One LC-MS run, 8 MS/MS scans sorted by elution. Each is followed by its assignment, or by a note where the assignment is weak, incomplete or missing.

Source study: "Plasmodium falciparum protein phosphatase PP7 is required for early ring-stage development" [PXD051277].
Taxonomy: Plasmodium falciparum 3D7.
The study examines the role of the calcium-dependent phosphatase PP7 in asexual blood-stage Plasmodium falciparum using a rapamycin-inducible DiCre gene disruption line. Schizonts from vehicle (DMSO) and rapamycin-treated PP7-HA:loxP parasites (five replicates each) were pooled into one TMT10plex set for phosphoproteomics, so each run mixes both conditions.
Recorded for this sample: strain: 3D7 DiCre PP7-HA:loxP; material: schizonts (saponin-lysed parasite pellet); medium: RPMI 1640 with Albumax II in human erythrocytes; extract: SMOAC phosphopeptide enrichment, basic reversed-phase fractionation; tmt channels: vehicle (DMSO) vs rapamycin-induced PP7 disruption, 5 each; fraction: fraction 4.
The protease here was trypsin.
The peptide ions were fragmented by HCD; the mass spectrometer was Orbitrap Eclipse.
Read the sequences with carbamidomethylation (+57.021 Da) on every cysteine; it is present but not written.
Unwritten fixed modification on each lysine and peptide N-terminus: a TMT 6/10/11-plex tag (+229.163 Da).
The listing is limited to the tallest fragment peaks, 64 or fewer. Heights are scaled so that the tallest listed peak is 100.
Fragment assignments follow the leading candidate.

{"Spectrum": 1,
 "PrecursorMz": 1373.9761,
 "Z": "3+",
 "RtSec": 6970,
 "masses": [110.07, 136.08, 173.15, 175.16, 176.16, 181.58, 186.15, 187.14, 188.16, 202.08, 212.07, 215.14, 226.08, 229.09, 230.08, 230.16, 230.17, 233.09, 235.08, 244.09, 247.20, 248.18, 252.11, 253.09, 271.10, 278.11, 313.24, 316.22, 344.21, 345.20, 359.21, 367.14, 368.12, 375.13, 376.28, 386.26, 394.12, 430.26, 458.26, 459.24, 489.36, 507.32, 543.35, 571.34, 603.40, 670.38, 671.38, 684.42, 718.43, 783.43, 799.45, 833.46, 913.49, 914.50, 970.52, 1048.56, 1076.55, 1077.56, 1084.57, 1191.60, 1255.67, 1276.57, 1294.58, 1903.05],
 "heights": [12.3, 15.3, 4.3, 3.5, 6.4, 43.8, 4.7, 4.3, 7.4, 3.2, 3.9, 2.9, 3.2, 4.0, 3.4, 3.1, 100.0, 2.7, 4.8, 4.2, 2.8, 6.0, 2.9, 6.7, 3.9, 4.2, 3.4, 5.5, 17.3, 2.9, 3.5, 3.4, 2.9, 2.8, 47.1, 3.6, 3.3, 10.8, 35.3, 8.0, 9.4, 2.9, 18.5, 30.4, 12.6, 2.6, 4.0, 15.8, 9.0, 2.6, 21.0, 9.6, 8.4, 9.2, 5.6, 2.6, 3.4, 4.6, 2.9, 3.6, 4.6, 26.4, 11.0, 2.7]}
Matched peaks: 376.28 y1 +K, 489.36 y2 +I, 603.40 y3 +N, 718.43 y4 +D, 833.46 y5 +D, 970.52 y6 +H, 1084.57 y7 +N, 344.21 b1 +N, 458.26 b2 +N, 571.34 b3 +I, 684.42 b4 +I, 799.45 b5 +D, 913.49 b6 +N, 1076.55 b7 +Y, 316.22 a1, 430.26 a2, 543.35 a3, 1048.56 a7, 187.14 internal IT-CO, 202.08 internal SN, 215.14 internal IT, 226.08 internal NE-H2O, 229.09 internal NN, 230.08 internal DN, 244.09 internal NE, 252.11 internal NH, 253.09 internal HD, 278.11 internal NY, 367.14 internal NHD, 368.12 internal HDD, 394.12 internal YDD, 110.07 Imm-H, 136.08 Imm-Y, 230.17 intact tag, 914.50 b6 isotope, 1077.56 b7 isotope
Candidate peptides: {"NNIIDNYNNYDDINS(+79.97)SNEITIDGLNHDDNIK with an M+2 precursor": 0.25, "NNIIDNYNNYDDINSS(+79.97)NEITIDGLNHDDNIK with an M+2 precursor": 0.25, "NNIIDNYNNYDDINSSNEIT(+79.97)IDGLNHDDNIK with an M+2 precursor": 0.20, "NNIIDNYNNY(+79.97)DDINSSNEITIDGLNHDDNIK with an M+2 precursor": 0.10, "other": 0.20}
Observed mass: 4118.906 Da (M+2 peak)

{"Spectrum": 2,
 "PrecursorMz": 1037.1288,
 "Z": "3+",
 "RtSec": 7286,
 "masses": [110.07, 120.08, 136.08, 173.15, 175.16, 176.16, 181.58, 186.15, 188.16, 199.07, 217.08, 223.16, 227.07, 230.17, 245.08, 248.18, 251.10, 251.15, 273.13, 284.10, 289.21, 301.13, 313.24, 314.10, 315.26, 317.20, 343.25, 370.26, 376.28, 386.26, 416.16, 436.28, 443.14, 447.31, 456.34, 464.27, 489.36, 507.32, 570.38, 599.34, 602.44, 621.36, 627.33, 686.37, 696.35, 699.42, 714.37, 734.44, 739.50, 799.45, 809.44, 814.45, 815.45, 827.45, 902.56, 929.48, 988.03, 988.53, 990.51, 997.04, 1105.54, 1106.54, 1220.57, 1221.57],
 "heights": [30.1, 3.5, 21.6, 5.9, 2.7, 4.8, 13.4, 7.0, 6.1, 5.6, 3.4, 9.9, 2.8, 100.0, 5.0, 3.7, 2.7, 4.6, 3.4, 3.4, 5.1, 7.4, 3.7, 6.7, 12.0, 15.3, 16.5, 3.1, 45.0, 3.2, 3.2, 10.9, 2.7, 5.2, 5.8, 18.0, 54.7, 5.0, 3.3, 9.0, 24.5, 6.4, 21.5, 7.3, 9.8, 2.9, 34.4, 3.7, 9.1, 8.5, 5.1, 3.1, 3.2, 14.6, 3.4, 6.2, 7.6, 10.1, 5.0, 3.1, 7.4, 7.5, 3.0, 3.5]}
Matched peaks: 376.28 y1 +K, 489.36 y2 +L, 602.44 y3 +I, 739.50 y4 +H, 370.26 y4(2+), 902.56 y5 +Y, 317.20 b1 +S, 464.27 b2 +F, 627.33 b3 +Y, 714.37 b4 +S, 827.45 b5 +I, 990.51 b6 +Y, 1105.54 b7 +D, 1220.57 b8 +D, 696.35 b4-H2O, 809.44 b5-H2O, 289.21 a1, 436.28 a2, 599.34 a3, 686.37 a4, 799.45 a5, 199.07 internal DT-H2O, 217.08 internal DT, 223.16 internal HI-CO, 227.07 internal DE-H2O, 245.08 internal DE, 251.10 internal YS, 251.15 internal HI, 273.13 internal YH-CO, 301.13 internal YH, 416.16 internal DYH, 110.07 Imm-H, 120.08 Imm-F, 136.08 Imm-Y, 230.17 intact tag, 1106.54 b7 isotope, 1221.57 b8 isotope
Candidate peptides: {"SFYSIYDDTDEDEDS(+79.97)DYHILK with an M+1 precursor": 0.55, "SFYSIYDDT(+79.97)DEDEDSDYHILK with an M+1 precursor": 0.40}
Observed mass: 3108.365 Da (M+1 peak)

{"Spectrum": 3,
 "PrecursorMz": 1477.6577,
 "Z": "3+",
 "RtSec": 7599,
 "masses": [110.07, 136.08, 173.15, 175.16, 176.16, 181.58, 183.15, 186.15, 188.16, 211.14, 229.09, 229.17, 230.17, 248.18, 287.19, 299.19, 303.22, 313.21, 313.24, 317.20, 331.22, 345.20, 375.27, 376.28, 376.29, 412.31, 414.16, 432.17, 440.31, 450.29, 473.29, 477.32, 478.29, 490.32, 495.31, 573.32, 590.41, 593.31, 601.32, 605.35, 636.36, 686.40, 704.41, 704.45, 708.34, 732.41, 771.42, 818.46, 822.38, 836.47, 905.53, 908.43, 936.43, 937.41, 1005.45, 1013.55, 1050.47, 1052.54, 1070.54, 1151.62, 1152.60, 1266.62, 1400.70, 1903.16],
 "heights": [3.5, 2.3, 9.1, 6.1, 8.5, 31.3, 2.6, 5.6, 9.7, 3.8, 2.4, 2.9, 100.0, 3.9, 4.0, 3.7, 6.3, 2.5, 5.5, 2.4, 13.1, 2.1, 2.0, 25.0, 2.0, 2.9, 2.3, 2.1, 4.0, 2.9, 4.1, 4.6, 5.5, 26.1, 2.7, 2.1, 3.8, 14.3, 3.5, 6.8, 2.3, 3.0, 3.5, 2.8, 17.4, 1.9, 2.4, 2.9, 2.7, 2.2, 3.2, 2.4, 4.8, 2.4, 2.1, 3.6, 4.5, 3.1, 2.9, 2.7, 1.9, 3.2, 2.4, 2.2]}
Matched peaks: 376.28 y1 +K, 490.32 y2 +N, 605.35 y3 +D, 704.41 y4 +V, 818.46 y5 +N, 331.22 b1 +T, 478.29 b2 +F, 593.31 b3 +D, 708.34 b4 +D, 822.38 b5 +N, 936.43 b6 +N, 1050.47 b7 +N, 473.29 y2-NH3, 686.40 y4-H2O, 303.22 a1, 450.29 a2, 908.43 a6, 230.17 intact tag
Candidate peptides: {"TFDDNNNLTDNT(+79.97)PLINRLNDENNEFS(+79.97)SNNVDNK with an M+2 precursor": 0.10, "TFDDNNNLTDNT(+79.97)PLINRLNDENNEFSS(+79.97)NNVDNK with an M+2 precursor": 0.10, "TFDDNNNLTDNTPLINRLNDENNEFS(+79.97)S(+79.97)NNVDNK with an M+2 precursor": 0.10, "TFDDNNNLT(+79.97)DNT(+79.97)PLINRLNDENNEFSSNNVDNK with an M+2 precursor": 0.10, "other": 0.60}
Observed mass: 4429.951 Da (M+2 peak)

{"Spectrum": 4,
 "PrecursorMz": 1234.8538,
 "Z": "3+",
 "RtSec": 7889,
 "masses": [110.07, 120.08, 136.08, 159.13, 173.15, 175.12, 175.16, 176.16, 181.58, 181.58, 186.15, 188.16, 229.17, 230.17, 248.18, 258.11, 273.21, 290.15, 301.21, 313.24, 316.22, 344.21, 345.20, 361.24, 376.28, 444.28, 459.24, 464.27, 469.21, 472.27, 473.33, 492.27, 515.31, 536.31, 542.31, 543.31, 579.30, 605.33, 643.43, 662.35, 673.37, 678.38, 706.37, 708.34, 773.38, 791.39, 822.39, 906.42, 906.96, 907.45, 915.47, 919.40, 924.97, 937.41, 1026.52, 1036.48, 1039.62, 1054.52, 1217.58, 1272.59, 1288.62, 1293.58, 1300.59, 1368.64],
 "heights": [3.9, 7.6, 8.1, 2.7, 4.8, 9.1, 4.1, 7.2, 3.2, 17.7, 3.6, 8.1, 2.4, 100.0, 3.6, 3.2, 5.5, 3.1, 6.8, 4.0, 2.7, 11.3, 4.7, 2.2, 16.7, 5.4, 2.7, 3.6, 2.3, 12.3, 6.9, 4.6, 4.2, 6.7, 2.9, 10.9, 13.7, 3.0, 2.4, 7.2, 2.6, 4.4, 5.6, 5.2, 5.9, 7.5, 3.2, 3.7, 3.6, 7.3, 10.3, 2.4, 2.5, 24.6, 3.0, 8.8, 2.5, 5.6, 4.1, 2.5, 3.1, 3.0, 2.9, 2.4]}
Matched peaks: 376.28 y1 +K, 536.31 y2 +C, 344.21 b1 +N, 472.27 b2 +Q, 543.31 b3 +A, 706.37 b4 +Y, 907.45 b6 +SN, 1054.52 b7 +F, 1217.58 b8 +Y, 1288.62 b9 +A, 605.33 y3-H3PO4, 662.35 y4-H3PO4, 791.39 y5-H3PO4, 906.42 y6-H3PO4, 915.47 b12-H3PO4(2+), 316.22 a1, 444.28 a2, 515.31 a3, 678.38 a4, 1026.52 a7, 120.08 Imm-F, 136.08 Imm-Y, 230.17 intact tag
Candidate peptides: {"NQAYSNFYAKS(+79.97)DLPS(+79.97)S(+79.97)NIDEGS(+79.97)CK": 0.95}
Formula: C138[13C]12H235N34[15N]3O61P4S
Observed mass: 3701.540 Da

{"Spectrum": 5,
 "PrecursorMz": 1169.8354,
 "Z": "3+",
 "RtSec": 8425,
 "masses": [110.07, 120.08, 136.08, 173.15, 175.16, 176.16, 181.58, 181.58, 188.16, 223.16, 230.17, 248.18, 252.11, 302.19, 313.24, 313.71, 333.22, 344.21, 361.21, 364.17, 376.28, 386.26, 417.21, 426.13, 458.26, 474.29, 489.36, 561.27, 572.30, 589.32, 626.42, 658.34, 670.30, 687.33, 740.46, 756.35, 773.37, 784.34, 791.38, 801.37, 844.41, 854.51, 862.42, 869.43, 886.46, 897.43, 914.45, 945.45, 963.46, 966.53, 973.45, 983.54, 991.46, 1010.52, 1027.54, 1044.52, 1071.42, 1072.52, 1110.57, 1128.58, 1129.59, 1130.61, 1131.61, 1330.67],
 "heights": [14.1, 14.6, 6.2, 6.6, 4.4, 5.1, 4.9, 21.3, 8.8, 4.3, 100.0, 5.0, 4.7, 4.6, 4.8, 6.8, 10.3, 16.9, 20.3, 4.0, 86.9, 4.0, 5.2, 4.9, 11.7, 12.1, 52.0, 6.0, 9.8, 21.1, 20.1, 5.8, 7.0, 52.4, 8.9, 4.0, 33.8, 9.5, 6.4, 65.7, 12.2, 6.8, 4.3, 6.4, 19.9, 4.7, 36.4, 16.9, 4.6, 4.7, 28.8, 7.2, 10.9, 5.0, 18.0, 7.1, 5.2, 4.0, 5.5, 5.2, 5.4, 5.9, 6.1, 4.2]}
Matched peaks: 376.28 y1 +K, 489.36 y2 +I, 626.42 y3 +H, 313.71 y3(2+), 740.46 y4 +N, 854.51 y5 +N, 983.54 y6 +E, 1130.61 y7 +F, 344.21 b1 +N, 458.26 b2 +N, 572.30 b3 +N, 687.33 b4 +D, 801.37 b5 +N, 914.45 b6 +I, 1027.54 b7 +L, 1128.58 b8 +T, 670.30 b4-NH3, 784.34 b5-NH3, 897.43 b6-NH3, 1010.52 b7-NH3, 1110.57 b8-H2O, 773.37 a5, 886.46 a6, 252.11 internal NH, 110.07 Imm-H, 120.08 Imm-F, 230.17 intact tag, 1129.59 b8 isotope, 1131.61 y7 isotope
Candidate peptides: {"NNNDNILTS(+79.97)NS(+79.97)GS(+79.97)DDISFFENNHIK": 0.30, "NNNDNILTS(+79.97)NS(+79.97)GSDDIS(+79.97)FFENNHIK": 0.15, "NNNDNILTS(+79.97)NSGS(+79.97)DDIS(+79.97)FFENNHIK": 0.15, "NNNDNILTSNS(+79.97)GS(+79.97)DDIS(+79.97)FFENNHIK": 0.15, "other": 0.25}
Observed mass: 3506.484 Da

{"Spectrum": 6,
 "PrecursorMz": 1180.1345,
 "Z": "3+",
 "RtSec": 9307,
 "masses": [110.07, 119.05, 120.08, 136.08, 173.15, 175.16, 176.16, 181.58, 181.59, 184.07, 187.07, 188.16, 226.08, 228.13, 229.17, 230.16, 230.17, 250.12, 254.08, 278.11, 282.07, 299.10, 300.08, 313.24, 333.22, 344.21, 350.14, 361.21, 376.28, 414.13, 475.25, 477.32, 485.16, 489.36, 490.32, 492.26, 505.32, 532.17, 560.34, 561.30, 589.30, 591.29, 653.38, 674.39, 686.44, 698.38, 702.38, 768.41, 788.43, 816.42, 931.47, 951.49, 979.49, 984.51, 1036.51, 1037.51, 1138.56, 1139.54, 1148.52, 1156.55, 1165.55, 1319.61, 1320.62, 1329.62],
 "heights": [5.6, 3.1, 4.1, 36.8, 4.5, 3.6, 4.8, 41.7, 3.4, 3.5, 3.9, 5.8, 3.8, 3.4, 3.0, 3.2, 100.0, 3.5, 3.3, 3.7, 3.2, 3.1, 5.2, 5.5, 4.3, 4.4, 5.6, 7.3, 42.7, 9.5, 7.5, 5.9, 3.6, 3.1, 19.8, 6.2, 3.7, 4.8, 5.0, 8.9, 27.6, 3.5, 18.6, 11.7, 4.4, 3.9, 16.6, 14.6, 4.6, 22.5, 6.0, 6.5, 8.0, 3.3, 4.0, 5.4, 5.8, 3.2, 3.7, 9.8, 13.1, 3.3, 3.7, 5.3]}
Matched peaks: 376.28 y1 +K, 490.32 y2 +N, 653.38 y3 +Y, 768.41 y4 +D, 931.47 y5 +Y, 361.21 b1 +M, 475.25 b2 +N, 589.30 b3 +N, 702.38 b4 +I, 816.42 b5 +N, 979.49 b6 +Y, 1036.51 b7 +G, 1165.55 b8 +E, 1148.52 b8-NH3, 333.22 a1, 561.30 a3, 674.39 a4, 788.43 a5, 951.49 a6, 187.07 internal GE, 228.13 internal NI, 250.12 internal NY-CO, 278.11 internal NY, 350.14 internal YGE, 136.08 Imm-Y, 230.17 intact tag
Candidate peptides: {"MNNINYGEYLNSDDAY(+79.97)S(+79.97)S(+79.97)SYDYNK": 0.10, "MNNINYGEYLNSDDAYS(+79.97)S(+79.97)S(+79.97)YDYNK": 0.10, "MNNINYGEYLNSDDAY(+79.97)S(+79.97)SS(+79.97)YDYNK": 0.05, "MNNINYGEYLNSDDAY(+79.97)SS(+79.97)S(+79.97)YDYNK": 0.05, "other": 0.70}
Observed mass: 3537.382 Da

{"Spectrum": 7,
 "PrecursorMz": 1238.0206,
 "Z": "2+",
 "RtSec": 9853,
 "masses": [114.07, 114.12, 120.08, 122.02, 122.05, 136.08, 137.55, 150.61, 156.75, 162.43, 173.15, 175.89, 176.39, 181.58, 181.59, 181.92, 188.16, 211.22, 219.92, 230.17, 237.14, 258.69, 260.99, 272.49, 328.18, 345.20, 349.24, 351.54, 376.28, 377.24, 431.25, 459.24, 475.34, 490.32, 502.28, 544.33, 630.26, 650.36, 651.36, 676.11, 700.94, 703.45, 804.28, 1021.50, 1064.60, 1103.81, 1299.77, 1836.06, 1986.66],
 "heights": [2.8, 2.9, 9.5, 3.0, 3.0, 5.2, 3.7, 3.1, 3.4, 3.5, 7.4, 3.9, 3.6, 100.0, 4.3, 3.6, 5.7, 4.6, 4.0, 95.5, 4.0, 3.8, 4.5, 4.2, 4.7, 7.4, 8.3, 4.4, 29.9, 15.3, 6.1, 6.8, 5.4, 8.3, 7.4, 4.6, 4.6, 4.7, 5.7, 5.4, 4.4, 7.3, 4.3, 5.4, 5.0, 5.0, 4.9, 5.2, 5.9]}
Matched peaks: 376.28 y1 +K, 475.34 y2 +V, 703.45 y4 +DI, 377.24 b1 +F, 490.32 b2 +L, 650.36 b3 +C, 349.24 a1, 328.18 internal DIV, 120.08 Imm-F, 136.08 Imm-Y, 230.17 intact tag
Candidate peptides: {"FLCS(+79.97)S(+79.97)NDT(+79.97)YNTDIVK": 0.15, "FLCS(+79.97)SNDT(+79.97)YNT(+79.97)DIVK": 0.10, "FLCS(+79.97)SNDTY(+79.97)NT(+79.97)DIVK": 0.10, "FLCS(+79.97)S(+79.97)NDTYNT(+79.97)DIVK": 0.10, "other": 0.55}
Observed mass: 2474.027 Da

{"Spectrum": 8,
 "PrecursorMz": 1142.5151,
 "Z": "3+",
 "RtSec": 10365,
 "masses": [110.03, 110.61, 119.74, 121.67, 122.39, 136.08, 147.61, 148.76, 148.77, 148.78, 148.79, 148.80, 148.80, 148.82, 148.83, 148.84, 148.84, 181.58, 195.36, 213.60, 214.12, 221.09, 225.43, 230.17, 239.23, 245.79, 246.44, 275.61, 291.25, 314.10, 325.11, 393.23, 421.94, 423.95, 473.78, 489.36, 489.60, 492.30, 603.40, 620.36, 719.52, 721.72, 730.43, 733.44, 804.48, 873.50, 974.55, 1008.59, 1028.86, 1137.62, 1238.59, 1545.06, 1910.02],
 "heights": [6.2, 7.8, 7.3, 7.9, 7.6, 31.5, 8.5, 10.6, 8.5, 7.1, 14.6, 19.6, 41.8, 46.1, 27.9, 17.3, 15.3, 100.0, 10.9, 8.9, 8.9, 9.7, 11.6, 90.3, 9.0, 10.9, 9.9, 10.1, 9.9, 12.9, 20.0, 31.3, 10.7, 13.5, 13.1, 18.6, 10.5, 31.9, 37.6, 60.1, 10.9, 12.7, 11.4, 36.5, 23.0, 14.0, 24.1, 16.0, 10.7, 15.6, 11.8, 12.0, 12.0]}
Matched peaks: 489.36 y2 +KI, 603.40 y3 +N, 1008.59 y6 +YEL, 393.23 b1 +Y, 492.30 b2 +V, 620.36 b3 +Q, 733.44 b4 +L, 804.48 b5 +A, 873.50 b6-H3PO4, 974.55 b7-H3PO4, 1137.62 b8-H3PO4, 136.08 Imm-Y, 230.17 intact tag
Candidate peptides: {"YVQLAS(+79.97)TYLS(+79.97)AS(+79.97)DEYEQYELNKI": 0.30, "YVQLAS(+79.97)TYLS(+79.97)ASDEY(+79.97)EQYELNKI": 0.20, "YVQLAS(+79.97)TYLSAS(+79.97)DEY(+79.97)EQYELNKI": 0.15, "YVQLAST(+79.97)YLS(+79.97)AS(+79.97)DEYEQYELNKI": 0.10, "other": 0.25}
Observed mass: 3424.523 Da